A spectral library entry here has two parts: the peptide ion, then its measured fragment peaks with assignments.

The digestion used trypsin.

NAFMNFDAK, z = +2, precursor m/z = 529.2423
```text
110.071 0.19
116.072 0.03
120.081 0.68 F immonium
129.102 0.44 y1-H2O+
136.076 0.06
141.066 0.28
145.098 0.02
147.111 0.16 y1+
158.092 1.00 a2+
167.082 0.02
169.113 0.07
183.130 0.05
186.087 0.39 b2+
191.118 0.11
197.129 0.03
203.118 0.08
207.099 0.11
218.149 0.34 y2+
225.134 0.14
227.177 0.03
229.097 0.07
235.093 0.21
246.091 0.12 MN internal
251.127 0.11
257.092 0.05
262.118 0.08 NF internal
271.123 0.08
274.119 0.10
279.116 0.05 FM internal
288.135 0.04
295.128 0.03
299.103 0.08
301.131 0.05
314.136 0.10
319.162 0.02
332.146 0.91
349.231 0.09
377.145 0.13 NFD internal
393.159 0.13 FMN internal
398.218 0.05
399.732 0.06
448.185 0.06 NFDA internal
462.239 0.04 y4-H2O+
480.245 0.21 y4+
498.339 0.16
508.187 0.12 MNFD internal
511.260 0.16
577.261 0.07 y5-NH3+
594.289 0.43 y5+
661.398 0.16
708.294 0.05
725.326 0.72 y6+
830.456 0.08
872.396 0.67 y7+
943.441 0.09 y8+
953.419 0.21
985.517 0.05
987.513 0.13
```
Estimated probability: 99%

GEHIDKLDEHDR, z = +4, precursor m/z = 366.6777
```text
102.055 0.20 E immonium
110.071 1.00 H immonium
116.071 0.05
120.080 0.13
124.039 0.05
129.100 0.62
136.075 0.17
138.647 0.03
141.066 0.12
145.061 0.02
147.113 0.12
159.077 0.13 a2+
166.991 0.05
175.120 0.36 y1+
177.101 0.03
181.059 0.03
197.129 0.03
201.124 0.04
220.622 0.04
221.103 0.08
223.156 0.09
225.167 0.06
226.120 0.08
233.244 0.03
235.119 0.05
239.113 0.03 EH-CO internal
244.132 0.04
249.099 0.12 EH-H2O internal
253.094 0.03 HD internal
253.167 0.03
267.109 0.06 EH internal
277.146 0.03
290.146 0.16 y2+
295.176 0.03
306.120 0.06 b3-H2O+
308.133 0.03
324.131 0.12 b3+
332.182 0.03
340.215 0.03
352.551 0.03
392.682 0.09 y6++
419.190 0.04
427.204 0.16 y3+
427.207 0.16
440.233 0.10
456.730 0.06 y7++
466.211 0.05
538.238 0.19 y4-H2O+
556.251 0.13 y4+
605.347 0.08
671.273 0.23 y5+
671.276 0.14
714.467 0.15
723.364 0.12
784.356 0.14 y6+
```
Estimated probability: 99%

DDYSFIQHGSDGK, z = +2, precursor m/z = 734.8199
```text
101.074 0.07
110.071 0.11 H immonium
120.081 0.10 F immonium
129.100 0.35
136.075 1.00 Y immonium
147.109 0.12
159.091 0.03
171.099 0.05
174.158 0.08
185.085 0.13
187.108 0.07 y2-NH3+
204.131 0.26 y2+
207.113 0.04
223.105 0.04
231.063 0.18 b2+
233.126 0.06
235.112 0.05
242.162 0.06
244.127 0.04
251.104 0.10 YS internal
253.125 0.06
319.162 0.04 y3+
348.139 0.05
380.160 0.05
394.128 0.16 b3+
397.149 0.06 HGSD internal
406.194 0.05 y4+
445.162 0.07
463.181 0.46
472.188 0.03
481.163 0.13 b4+
582.249 0.09
600.275 0.43 y6+
610.212 0.11 b5-H2O+
613.309 0.03
628.222 0.03 b5+
638.291 0.05
670.340 0.04
693.295 0.08
711.306 0.29 y7-NH3+
717.347 0.05
728.332 0.22 y7+
741.308 0.03 b6+
785.356 0.05
823.404 0.06 y8-H2O+
828.422 0.03
841.417 0.42 y8+
872.394 0.07
885.444 0.04
970.466 0.06 y9-H2O+
988.470 0.07
988.484 0.35 y9+
1035.446 0.04
1040.483 0.03
1057.505 0.09 y10-H2O+
1057.510 0.03
1069.522 0.08
1075.516 0.45 y10+
1075.520 0.11
1126.548 0.06
1238.579 0.19 y11+
1265.510 0.08 b11+
1353.611 0.05 y12+
1450.672 0.10
```
Estimated probability: 99%

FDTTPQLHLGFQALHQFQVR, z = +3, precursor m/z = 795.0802
```text
110.071 0.10 H immonium
120.081 0.29 F immonium
129.100 0.13
136.076 0.05
147.105 0.04
175.116 0.05 y1+
187.121 0.04
217.119 0.07
226.123 0.14
235.107 0.06 a2+
244.135 0.10
245.127 0.05
247.108 0.05
251.150 0.04 LH internal
263.105 0.14 b2+
339.202 0.04 PQL internal
346.137 0.06 b3-H2O+
364.164 0.06
447.193 0.06 b4-H2O+
476.264 0.05 PQLH internal
549.315 0.08 y4+
553.301 0.07
589.355 0.04
601.311 0.04
629.338 0.08
636.337 0.04
647.316 0.06
657.305 0.05
659.296 0.04
666.350 0.06
675.317 0.08
677.383 0.12 y5+
685.317 0.05
703.307 0.07
705.297 0.14
713.308 0.04
731.349 0.04
742.483 0.09
777.399 0.06
814.430 0.19 y6+
814.433 0.07
927.515 0.08 y7+
986.595 0.04
986.604 0.20
992.525 0.04
998.549 0.08 y8+
1101.531 0.05
1105.612 0.04
1126.604 0.06 y9+
1329.675 0.06
1330.696 0.22 y11+
1443.781 0.11
1443.787 0.12 y12+
1497.721 0.04
1580.847 0.30 y13+
1693.930 0.17 y14+
1884.006 0.05
1902.010 0.07 y16-NH3+
1919.039 1.00 y16+
2020.078 0.07
2020.095 0.07 y17+
2121.125 0.06 y18+
2236.164 0.08 y19+
2365.229 0.04
```
Estimated probability: 99%

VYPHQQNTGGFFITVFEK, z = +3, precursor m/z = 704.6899
```text
102.055 0.07 E immonium
110.071 0.08 H immonium
120.081 0.52 F immonium
129.099 0.25
136.076 0.40 Y immonium
147.110 0.14
159.094 0.13
169.113 0.06
173.125 0.16
186.122 0.12
201.123 0.09
217.127 0.14
235.139 0.32
245.126 0.09 b2-H2O+
258.139 0.07
259.145 0.09
263.139 0.06 b2+
272.170 0.10
423.225 0.13 y3+
513.249 0.07 b9++
520.274 0.10
522.287 0.08 y4+
531.261 0.07
538.289 0.12
541.244 0.17
548.268 0.11
556.299 0.07
559.254 0.19
566.283 0.23
569.238 0.08
577.265 0.16
584.298 0.28
587.249 0.31
594.277 0.16
602.304 0.10
605.260 0.38
612.287 0.25
623.350 0.23 y5+
625.310 0.06 b5+
630.300 0.19
633.260 1.00
640.287 0.09
651.262 0.31
658.299 0.12
677.330 0.16
686.379 0.10
736.425 0.18 y6+
759.381 0.05
763.460 0.09
776.411 0.12
883.493 0.17 y7+
889.488 0.10
967.444 0.07
1017.549 0.13
1082.504 0.08 b10+
1087.571 0.06 y9+
1144.608 0.09 y10+
1164.617 0.18
1219.626 0.06
1229.589 0.06 b11+
1337.665 0.06
1390.699 0.08
1649.815 0.06
1849.938 0.10 y16+
```
Estimated probability: 99%